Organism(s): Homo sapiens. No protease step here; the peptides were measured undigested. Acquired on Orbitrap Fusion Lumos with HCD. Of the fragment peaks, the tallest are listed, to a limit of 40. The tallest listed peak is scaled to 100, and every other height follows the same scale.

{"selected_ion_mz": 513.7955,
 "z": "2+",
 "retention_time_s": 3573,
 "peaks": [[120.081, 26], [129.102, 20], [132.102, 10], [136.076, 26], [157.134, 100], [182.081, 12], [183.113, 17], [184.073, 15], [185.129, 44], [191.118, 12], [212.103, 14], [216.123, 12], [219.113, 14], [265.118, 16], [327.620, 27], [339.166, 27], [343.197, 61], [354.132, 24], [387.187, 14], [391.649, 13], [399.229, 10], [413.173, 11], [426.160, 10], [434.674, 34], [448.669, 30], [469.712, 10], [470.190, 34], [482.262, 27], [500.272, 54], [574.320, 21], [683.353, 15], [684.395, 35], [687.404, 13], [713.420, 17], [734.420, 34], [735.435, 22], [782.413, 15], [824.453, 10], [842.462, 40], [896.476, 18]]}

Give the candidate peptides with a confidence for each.
ALEEKIPNI (0.99)

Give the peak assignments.
132.102 (y1), 343.197 (y3), 713.420 (y6), 842.462 (y7), 185.129 (b2), 684.395 (b6), 824.453 (y7-H2O), 157.134 (a2), 387.187 (int(EEK)), 500.272 (int(LEEK))